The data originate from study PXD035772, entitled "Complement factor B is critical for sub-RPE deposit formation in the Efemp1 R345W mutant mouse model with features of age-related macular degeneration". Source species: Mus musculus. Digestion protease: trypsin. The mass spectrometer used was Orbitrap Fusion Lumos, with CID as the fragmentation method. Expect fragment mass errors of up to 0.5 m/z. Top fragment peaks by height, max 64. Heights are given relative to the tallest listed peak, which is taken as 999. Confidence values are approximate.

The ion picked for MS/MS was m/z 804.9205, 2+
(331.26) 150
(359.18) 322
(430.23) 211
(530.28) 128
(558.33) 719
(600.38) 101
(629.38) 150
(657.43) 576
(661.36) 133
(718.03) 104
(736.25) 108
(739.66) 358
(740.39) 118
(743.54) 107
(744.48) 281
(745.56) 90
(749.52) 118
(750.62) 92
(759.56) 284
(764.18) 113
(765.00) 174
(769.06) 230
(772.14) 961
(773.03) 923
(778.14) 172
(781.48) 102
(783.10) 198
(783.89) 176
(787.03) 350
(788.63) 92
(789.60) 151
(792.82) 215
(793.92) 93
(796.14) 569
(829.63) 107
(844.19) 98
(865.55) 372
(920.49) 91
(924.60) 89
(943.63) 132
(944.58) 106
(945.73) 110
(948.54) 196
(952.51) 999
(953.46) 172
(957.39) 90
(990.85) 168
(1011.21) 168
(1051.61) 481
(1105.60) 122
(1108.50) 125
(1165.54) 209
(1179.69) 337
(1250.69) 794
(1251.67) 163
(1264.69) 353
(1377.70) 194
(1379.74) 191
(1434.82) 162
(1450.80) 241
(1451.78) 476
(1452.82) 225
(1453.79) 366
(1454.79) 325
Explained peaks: a1 = 331.26 | b1 = 359.18 | b2 = 430.23 | a3 = 530.28 | b3 = 558.33 | a4 = 629.38 | b4 = 657.43 | y6 = 661.36 | b5 = 744.48 | b5 iso1 = 745.56 | parent-H2O++ = 796.14 | y8 = 865.55 | b7 = 948.54 | y9 = 952.51 | y9 iso1 = 953.46 | y10 = 1051.61 | b8 = 1108.50 | b9 = 1165.54 | y11 = 1179.69 | y12 = 1250.69 | y12 iso1 = 1251.67 | b10 = 1264.69 | b11 = 1377.70 | b12 = 1434.82
Interpretation: [TMT6plex]-EAQVSGFC[Carbamidomethyl]GVLGR
Certainty: 99%
Other candidates: none in contention
Theoretical neutral mass: 1607.8293 Da; Error: -1.8 ppm; Intensity explained: 48%; From protein: Retinal guanylyl cyclase 1 (Gucy2e, P52785); Location: 387-399; Precursor neutral mass: 1607.826 Da